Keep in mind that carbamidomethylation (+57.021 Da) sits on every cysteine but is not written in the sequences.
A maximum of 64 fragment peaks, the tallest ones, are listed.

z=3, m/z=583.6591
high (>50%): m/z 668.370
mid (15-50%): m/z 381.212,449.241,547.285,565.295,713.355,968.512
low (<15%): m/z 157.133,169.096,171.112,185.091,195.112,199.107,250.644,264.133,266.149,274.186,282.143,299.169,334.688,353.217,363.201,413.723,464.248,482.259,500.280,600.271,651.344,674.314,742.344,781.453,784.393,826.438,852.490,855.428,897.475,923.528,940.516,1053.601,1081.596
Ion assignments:
y2: 274.186
y4: 500.280
y4++: 250.644
y6: 668.370
y6++: 334.688
y7: 781.453
y8: 852.490
y9: 923.528
b5: 600.271
b6: 713.355
b7: 826.438
b7++: 413.723
b8: 897.475
b8++: 449.241
b9: 968.512
b10: 1081.596
y6-NH3: 651.344
a9: 940.516
a10: 1053.601
PA internal: 169.096
PAP internal: 266.149
AALP internal: 353.217
Sequence: DRVNDILAALPAPERV
Reliability: 0.99
Also possible: n/a
PTMs: none
Formula: C76H129N23O24
Monoisotopic mass: 1747.9581 Da
Mass error: -1.5 ppm
Explained intensity: 67%
Bond coverage: 8 of 15
Residues the ladder does not order: D1-D5, P11-A12, P13-E14, R15-V16

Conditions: Sampled organism(s): Mycolicibacterium smegmatis. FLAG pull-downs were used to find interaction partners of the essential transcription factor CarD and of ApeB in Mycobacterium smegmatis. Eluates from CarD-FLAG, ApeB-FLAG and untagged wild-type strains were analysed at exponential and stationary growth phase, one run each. Sample details: material: cells; genotype: ApeB-FLAG; treatment: anhydrotetracycline induction; dose: 10 ng/mL anhydrotetracycline; time: stationary phase (24 h); medium: Middlebrook 7H9 with 0.2% glycerol and 0.05% Tween 80; extract: anti-FLAG immunoprecipitation eluate. Proteins were subjected to digestion with trypsin. The instrument was Orbitrap Fusion Lumos, and the fragmentation method was HCD.